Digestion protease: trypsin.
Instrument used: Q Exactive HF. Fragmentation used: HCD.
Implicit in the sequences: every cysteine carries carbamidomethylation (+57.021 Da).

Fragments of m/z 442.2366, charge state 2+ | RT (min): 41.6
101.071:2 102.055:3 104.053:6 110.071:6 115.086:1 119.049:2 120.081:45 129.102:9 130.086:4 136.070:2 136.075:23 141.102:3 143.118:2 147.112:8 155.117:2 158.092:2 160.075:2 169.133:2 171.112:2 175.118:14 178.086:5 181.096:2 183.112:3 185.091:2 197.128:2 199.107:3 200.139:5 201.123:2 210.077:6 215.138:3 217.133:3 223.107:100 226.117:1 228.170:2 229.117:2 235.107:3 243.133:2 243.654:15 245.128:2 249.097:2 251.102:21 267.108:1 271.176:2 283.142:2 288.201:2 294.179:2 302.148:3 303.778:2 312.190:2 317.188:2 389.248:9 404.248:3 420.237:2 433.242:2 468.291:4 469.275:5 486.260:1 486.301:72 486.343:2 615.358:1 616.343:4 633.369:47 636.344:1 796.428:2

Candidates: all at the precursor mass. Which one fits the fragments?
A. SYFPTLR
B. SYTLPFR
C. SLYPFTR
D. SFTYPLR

Selected: A, SYFPTLR. Series b and y, matched ions: 9 for A, 5 for B, 3 for C and 4 for D.

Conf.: almost certain
Peak assignments:
F immonium	120.08
Y immonium	136.08
y1-NH3	158.09
internal PT-CO	171.11
y1	175.12
internal PT-H2O	181.10
internal TL-H2O	197.13
internal PT	199.11
internal TL	215.14
internal FP-CO	217.13
a2	223.11
y4^2	243.65
internal FP	245.13
b2	251.10
y2-NH3	271.18
y2	288.20
internal PTL-H2O	294.18
internal PTL	312.19
y5^2	317.19
y3	389.25
y4-H2O	468.29
y4-NH3	469.28
y4	486.30
y5-H2O	615.36
y5-NH3	616.34
y5	633.37
y6	796.43